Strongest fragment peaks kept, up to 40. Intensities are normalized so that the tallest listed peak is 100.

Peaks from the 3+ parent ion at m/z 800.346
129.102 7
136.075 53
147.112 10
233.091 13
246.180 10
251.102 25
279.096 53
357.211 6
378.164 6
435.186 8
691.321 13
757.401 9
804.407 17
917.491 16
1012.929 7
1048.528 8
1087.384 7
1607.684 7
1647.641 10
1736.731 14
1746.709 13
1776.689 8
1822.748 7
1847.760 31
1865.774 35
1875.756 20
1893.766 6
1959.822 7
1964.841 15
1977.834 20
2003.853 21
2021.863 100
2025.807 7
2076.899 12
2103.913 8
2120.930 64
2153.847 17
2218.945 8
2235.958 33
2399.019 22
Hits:
  YDVGVEEAGEYTMILNSDEVK + a calcium ion in place of two protons (+37.947 Da) (site open)	0.90
Peak labels:
2021.863,y18
2120.930,y19
279.096,b2
136.075,immonium Y
1865.774,y16
2235.958,y20
1847.760,y16-H2O
251.102,a2
2399.019,parent
2003.853,y18-H2O
804.407,y7
2153.847,b19
917.491,y8
1964.841,y17
1736.731,y15
691.321,y6
147.112,y1
246.180,y2
2103.913,y19-NH3
435.186,b4
2218.945,y20-NH3
1048.528,y9
129.102,y1-H2O
1822.748,b16
1087.384,b10
1607.684,y14
378.164,b3
357.211,y3-H2O

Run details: The sample was sourced from Arabidopsis thaliana. Recorded for this sample: strain: Col-0; extract: anti-YFP co-immunoprecipitate. The peptides come from proteins digested with trypsin. The mass spectrometer was Q Exactive. Charge deconvolution was applied to those fragments whose charge was readable.